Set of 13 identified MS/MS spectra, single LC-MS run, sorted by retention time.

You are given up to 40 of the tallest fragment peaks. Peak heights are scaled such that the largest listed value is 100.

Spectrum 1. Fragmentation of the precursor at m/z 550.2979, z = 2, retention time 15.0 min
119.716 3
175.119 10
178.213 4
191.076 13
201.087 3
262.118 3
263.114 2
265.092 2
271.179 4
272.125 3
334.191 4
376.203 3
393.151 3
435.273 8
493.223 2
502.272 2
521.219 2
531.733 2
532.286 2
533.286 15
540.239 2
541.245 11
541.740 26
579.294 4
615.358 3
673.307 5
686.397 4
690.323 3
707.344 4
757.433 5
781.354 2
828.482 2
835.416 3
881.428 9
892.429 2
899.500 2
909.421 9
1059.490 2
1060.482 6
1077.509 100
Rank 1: AEAAAALVNNR
Estimated confidence: probable, 90%
Could also be: none close
Elemental formula: C45H78N16O16 | Theoretical neutral mass: 1098.5782 Da
Explained peaks:
- 175.12: y(1)
- 201.09: b(2)
- 272.13: b(3)
- 502.27: y(4)
- 615.36: y(5)
- 686.40: y(6)
- 757.43: y(7)
- 899.50: y(9)

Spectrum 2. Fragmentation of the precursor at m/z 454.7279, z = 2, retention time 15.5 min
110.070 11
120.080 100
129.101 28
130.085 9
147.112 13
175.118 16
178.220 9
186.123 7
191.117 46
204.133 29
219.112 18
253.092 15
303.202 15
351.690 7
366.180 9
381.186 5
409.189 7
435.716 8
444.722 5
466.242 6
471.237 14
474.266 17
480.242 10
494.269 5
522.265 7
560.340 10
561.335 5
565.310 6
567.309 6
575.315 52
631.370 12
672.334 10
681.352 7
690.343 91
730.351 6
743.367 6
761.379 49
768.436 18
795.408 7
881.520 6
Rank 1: FADTGLER
Estimated confidence: confident, 99%
Could also be: none close
Elemental formula: C39H61N11O14 | Theoretical neutral mass: 907.4399 Da
Explained peaks:
- 120.08: Imm-F
- 175.12: y(1)
- 191.12: a(2)
- 219.11: b(2)
- 381.19: y(7)++
- 474.27: y(4)
- 575.32: y(5)
- 672.33: y(6)-H2O
- 690.34: y(6)
- 743.37: y(7)-H2O
- 761.38: y(7)

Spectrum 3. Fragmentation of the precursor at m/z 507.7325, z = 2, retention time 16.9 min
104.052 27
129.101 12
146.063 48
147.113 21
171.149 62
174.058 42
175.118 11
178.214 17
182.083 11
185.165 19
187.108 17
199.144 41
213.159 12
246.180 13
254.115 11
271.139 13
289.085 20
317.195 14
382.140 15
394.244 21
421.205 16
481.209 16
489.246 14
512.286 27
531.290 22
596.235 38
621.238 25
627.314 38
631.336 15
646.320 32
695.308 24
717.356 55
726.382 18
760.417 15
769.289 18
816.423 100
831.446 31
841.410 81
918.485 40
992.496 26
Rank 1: [Acetyl]-MDVDHEVK
Estimated confidence: confident, 99%
Could also be: none close
Elemental formula: C42H67N11O16S | Theoretical neutral mass: 1013.4488 Da
Explained peaks:
- 104.05: Imm-M
- 129.10: y(1)-H2O
- 146.06: a(1)
- 147.11: y(1)
- 174.06: b(1)
- 246.18: y(2)
- 289.09: b(2)
- 421.21: y(7)++
- 481.21: VDHE internal
- 512.29: y(4)
- 627.31: y(5)
- 726.38: y(6)
- 769.29: b(6)
- 841.41: y(7)

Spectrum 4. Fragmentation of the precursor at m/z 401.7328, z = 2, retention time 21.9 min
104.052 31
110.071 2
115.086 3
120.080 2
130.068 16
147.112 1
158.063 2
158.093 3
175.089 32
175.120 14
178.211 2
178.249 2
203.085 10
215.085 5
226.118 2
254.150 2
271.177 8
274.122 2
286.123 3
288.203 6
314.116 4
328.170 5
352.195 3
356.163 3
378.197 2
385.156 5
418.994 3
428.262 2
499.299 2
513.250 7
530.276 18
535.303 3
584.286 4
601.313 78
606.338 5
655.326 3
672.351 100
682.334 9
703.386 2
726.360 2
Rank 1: VPAVNFR
Estimated confidence: probable, 90%
Could also be: none close
Elemental formula: C37H59N11O9 | Theoretical neutral mass: 801.4497 Da
Explained peaks:
- 120.08: Imm-F
- 158.09: y(1)-NH3
- 175.12: y(1)
- 352.20: y(6)++
- 535.30: y(4)
- 606.34: y(5)
- 703.39: y(6)

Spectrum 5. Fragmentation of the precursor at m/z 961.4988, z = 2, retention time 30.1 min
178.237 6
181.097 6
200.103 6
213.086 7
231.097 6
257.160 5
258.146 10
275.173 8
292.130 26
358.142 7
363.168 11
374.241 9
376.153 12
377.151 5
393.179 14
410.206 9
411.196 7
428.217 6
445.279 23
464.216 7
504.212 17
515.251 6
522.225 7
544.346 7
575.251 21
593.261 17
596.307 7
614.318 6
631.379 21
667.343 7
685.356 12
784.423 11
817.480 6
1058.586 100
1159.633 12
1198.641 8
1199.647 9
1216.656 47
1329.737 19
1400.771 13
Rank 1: ETYQALGTPGSSVSVAVQK
Estimated confidence: confident, 99%
Could also be: none close
Elemental formula: C83H136N22O30 | Theoretical neutral mass: 1920.9793 Da
Explained peaks:
- 200.10: QA internal
- 213.09: b(2)-H2O
- 231.10: b(2)
- 257.16: y(2)-H2O
- 258.15: y(2)-NH3
- 275.17: y(2)
- 292.13: YQ internal
- 363.17: YQA internal
- 374.24: y(3)
- 376.15: b(3)-H2O
- 393.18: TYQ internal
- 428.22: PGSSV internal
- 445.28: y(4)
- 464.22: TYQA internal
- 504.21: b(4)-H2O
- 515.25: PGSSVS internal
- 522.23: b(4)
- 544.35: y(5)
- 575.25: b(5)-H2O
- 593.26: b(5)
- 631.38: y(6)
- 817.48: y(8)
- 1058.59: y(11)
- 1159.63: y(12)
- 1198.64: y(13)-H2O
- 1199.65: y(13)-H2O isotope
- 1216.66: y(13)
- 1329.74: y(14)
- 1400.77: y(15)

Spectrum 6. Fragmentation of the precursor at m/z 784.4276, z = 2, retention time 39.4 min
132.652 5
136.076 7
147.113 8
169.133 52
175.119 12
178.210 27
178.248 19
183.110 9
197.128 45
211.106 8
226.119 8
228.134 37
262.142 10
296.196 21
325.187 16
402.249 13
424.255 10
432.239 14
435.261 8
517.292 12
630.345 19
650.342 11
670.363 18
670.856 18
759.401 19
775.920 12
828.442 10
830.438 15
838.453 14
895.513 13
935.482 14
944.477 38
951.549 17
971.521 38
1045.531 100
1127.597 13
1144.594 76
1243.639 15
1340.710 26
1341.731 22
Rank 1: LNPVVTNAELDNLR
Estimated confidence: confident, 99%
Could also be: none close
Elemental formula: C67H114N20O23 | Theoretical neutral mass: 1566.8366 Da
Explained peaks:
- 169.13: PV-CO internal
- 175.12: y(1)
- 197.13: PV internal
- 211.11: b(2)-NH3
- 228.13: b(2)
- 296.20: PVV internal
- 325.19: b(3)
- 402.25: y(3)
- 424.26: b(4)
- 670.86: y(12)++
- 759.40: y(6)
- 775.92: precursor-NH3++
- 830.44: y(7)
- 944.48: y(8)
- 1045.53: y(9)
- 1144.59: y(10)
- 1340.71: y(12)

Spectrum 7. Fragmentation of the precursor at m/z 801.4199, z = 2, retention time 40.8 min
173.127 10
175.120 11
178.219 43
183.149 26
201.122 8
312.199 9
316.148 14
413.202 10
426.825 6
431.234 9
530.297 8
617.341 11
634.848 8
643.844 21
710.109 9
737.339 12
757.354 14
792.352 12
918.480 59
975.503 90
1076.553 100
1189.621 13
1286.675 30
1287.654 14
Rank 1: SLDPITGPGFSVAGQR
Estimated confidence: confident, 99%
Could also be: none close
Elemental formula: C70H112N20O23 | Theoretical neutral mass: 1600.8209 Da
Explained peaks:
- 173.13: a(2)
- 175.12: y(1)
- 201.12: b(2)
- 316.15: b(3)
- 413.20: b(4)
- 431.23: y(4)
- 530.30: y(5)
- 617.34: y(6)
- 634.85: y(13)-H2O++
- 643.84: y(13)++
- 918.48: y(9)
- 975.50: y(10)
- 1076.55: y(11)
- 1189.62: y(12)
- 1286.68: y(13)

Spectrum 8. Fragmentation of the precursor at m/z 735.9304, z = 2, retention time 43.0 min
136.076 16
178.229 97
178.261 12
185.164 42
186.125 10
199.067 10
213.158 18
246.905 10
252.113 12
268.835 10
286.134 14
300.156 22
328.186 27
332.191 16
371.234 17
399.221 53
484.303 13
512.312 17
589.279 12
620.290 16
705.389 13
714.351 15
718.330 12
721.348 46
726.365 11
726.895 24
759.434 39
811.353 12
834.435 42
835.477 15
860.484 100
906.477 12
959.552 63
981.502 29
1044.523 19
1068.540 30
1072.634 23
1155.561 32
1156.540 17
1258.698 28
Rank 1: IVDALVTGGVLTAGGK
Estimated confidence: probable, 90%
Could also be: none close
Elemental formula: C65H115N17O21 | Theoretical neutral mass: 1469.8453 Da
Explained peaks:
- 185.16: a(2)
- 186.13: y(2)-H2O
- 213.16: b(2)
- 300.16: DAL internal
- 328.19: b(3)
- 332.19: y(4)
- 399.22: b(4)
- 512.31: b(5)
- 759.43: y(9)
- 860.48: y(10)
- 959.55: y(11)
- 1072.63: y(12)
- 1258.70: y(14)

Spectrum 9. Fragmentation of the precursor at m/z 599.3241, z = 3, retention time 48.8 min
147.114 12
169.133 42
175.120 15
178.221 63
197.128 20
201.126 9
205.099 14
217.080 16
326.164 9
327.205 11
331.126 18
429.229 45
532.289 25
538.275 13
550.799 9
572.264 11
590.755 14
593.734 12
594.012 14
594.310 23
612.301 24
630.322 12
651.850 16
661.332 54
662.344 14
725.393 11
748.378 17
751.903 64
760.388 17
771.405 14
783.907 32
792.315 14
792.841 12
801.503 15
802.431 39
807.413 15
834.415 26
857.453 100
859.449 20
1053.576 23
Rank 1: SENVLSLPVPVEAATNR
Estimated confidence: confident, 99%
Could also be: none close
Elemental formula: C77H130N22O27 | Theoretical neutral mass: 1794.9476 Da
Explained peaks:
- 175.12: y(1)
- 217.08: b(2)
- 327.21: NVL internal
- 331.13: b(3)
- 429.23: y(8)++
- 532.29: y(5)
- 612.30: b(6)-H2O
- 630.32: b(6)
- 661.33: y(6)
- 725.39: b(7)-H2O
- 760.39: y(7)
- 857.45: y(8)
- 1053.58: y(10)

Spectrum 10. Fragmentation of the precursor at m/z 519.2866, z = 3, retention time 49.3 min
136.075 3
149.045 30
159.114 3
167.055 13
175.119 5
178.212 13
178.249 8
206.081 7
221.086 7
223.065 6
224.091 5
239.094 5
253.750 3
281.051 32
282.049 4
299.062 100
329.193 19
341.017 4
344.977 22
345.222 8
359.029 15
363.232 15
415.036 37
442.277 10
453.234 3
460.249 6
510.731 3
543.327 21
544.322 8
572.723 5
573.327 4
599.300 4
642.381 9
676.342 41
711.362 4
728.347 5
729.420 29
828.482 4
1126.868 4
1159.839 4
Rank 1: GVNSLADAVSVTLGPR
Estimated confidence: probable, 90%
Could also be: none close
Elemental formula: C66H114N20O23 | Theoretical neutral mass: 1554.8366 Da
Explained peaks:
- 175.12: y(1)
- 329.19: y(3)
- 442.28: y(4)
- 543.33: y(5)
- 642.38: y(6)
- 728.35: b(8)
- 729.42: y(7)
- 828.48: y(8)

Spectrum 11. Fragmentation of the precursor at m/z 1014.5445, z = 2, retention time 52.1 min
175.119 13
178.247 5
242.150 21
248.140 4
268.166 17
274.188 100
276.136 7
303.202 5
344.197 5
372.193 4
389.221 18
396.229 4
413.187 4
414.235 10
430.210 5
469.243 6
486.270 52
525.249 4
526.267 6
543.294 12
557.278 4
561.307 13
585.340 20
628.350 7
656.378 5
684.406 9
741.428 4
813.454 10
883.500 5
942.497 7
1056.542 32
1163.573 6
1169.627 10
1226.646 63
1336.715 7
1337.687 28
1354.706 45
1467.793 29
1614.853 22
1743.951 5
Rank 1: ATIQFIQGINEEVVPDVR
Estimated confidence: confident, 99%
Could also be: none close
Elemental formula: C90H146N24O29 | Theoretical neutral mass: 2027.0688 Da
Explained peaks:
- 175.12: y(1)
- 242.15: IQ internal
- 248.14: QF-CO internal
- 268.17: b(3)-H2O
- 274.19: y(2)
- 276.14: QF internal
- 372.19: y(3)-NH3
- 389.22: y(3)
- 396.23: b(4)-H2O
- 414.24: b(4)
- 469.24: y(4)-NH3
- 486.27: y(4)
- 543.29: b(5)-H2O
- 561.31: b(5)
- 585.34: y(5)
- 656.38: b(6)-H2O
- 684.41: y(6)
- 813.45: y(7)
- 942.50: y(8)
- 1056.54: y(9)
- 1169.63: y(10)
- 1226.65: y(11)
- 1337.69: y(12)-NH3
- 1354.71: y(12)
- 1467.79: y(13)
- 1614.85: y(14)

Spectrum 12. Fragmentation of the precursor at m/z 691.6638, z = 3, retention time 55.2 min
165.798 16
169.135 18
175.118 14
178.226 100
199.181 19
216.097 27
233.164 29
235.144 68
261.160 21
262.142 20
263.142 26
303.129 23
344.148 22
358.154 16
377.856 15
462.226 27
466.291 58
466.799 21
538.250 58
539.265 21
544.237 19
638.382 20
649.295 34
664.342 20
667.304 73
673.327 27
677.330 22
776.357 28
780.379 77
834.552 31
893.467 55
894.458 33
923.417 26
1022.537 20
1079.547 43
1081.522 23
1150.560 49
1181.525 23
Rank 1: VYGLDEVM[Oxidation]AGELLEFEDK
Estimated confidence: confident, 99%
Could also be: none close
Elemental formula: C92H141N19O33S | Theoretical neutral mass: 2071.9660 Da
Explained peaks:
- 235.14: a(2)
- 262.14: y(2)
- 263.14: b(2)
- 344.15: DEV internal
- 538.25: y(4)
- 649.30: y(11)++
- 667.30: y(5)
- 780.38: y(6)
- 893.47: y(7)
- 923.42: b(8)
- 1079.55: y(9)
- 1150.56: y(10)

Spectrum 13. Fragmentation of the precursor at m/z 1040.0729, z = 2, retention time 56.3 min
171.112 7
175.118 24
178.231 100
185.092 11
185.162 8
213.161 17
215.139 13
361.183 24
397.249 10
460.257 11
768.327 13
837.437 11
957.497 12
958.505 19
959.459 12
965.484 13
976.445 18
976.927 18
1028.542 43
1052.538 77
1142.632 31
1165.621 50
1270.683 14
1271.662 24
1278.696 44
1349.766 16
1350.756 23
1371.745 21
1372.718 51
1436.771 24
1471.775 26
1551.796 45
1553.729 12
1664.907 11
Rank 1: VLTTLDSALLSQTYLVGER
Estimated confidence: confident, 99%
Could also be: none close
Elemental formula: C92H155N23O31 | Theoretical neutral mass: 2078.1259 Da
Explained peaks:
- 175.12: y(1)
- 185.16: a(2)
- 213.16: b(2)
- 215.14: LT internal
- 361.18: y(3)
- 397.25: b(4)-H2O
- 460.26: y(4)
- 837.44: y(7)
- 1052.54: y(9)
- 1165.62: y(10)
- 1278.70: y(11)
- 1349.77: y(12)
- 1436.77: y(13)
- 1551.80: y(14)
- 1664.91: y(15)

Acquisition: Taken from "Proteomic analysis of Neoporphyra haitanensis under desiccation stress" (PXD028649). The sample is from Pyropia haitanensis. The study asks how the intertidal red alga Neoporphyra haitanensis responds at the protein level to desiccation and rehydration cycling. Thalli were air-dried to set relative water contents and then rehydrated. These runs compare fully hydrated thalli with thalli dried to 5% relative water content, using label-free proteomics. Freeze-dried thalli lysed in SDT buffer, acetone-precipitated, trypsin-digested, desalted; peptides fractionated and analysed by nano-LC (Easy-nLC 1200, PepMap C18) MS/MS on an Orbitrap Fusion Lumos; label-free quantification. Sample details: material: thalli; treatment: desiccation to 5% relative water content. Proteins were cut into peptides with trypsin. Precursors were fragmented using HCD; instrument: Orbitrap Fusion Lumos.